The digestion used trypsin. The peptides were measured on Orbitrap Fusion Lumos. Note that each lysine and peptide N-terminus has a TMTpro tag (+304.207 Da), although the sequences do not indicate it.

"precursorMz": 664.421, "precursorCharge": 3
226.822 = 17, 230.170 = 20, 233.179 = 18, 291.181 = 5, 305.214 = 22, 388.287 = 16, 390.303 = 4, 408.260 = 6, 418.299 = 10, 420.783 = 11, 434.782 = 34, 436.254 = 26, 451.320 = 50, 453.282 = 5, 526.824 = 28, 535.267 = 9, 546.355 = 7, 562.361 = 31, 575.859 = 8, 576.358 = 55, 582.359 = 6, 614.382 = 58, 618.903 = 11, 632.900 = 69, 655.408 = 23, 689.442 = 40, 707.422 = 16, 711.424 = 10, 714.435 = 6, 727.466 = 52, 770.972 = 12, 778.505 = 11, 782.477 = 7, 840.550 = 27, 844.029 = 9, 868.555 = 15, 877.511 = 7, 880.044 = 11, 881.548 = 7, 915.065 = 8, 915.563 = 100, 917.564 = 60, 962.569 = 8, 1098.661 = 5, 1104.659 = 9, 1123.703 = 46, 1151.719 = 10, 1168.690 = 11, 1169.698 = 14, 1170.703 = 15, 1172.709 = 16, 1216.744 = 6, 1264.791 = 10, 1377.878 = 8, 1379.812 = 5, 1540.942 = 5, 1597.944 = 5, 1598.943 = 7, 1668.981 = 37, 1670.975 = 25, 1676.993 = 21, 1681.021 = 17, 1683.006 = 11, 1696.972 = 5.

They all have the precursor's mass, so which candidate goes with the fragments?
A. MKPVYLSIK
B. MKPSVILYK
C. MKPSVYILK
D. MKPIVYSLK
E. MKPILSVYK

The answer is B. The b and y ion matches total 11 for A, 20 for B, 15 for C, 10 for D and 12 for E.

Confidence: 0.99
Annotation:
305.214	cleaved tag
408.260	a(1)
420.783	y(4)++
434.782	b(2)++
436.254	b(1)
451.320	y(1)
526.824	b(4)++
562.361	y(7)++
576.358	b(5)++
614.382	y(2)
632.900	b(6)++
689.442	b(7)++
727.466	y(3)
770.972	b(8)++
778.505	y(8)++
840.550	y(4)
868.555	b(2)
1123.703	y(7)
1151.719	b(5)
1264.791	b(6)
1377.878	b(7)
1540.942	b(8)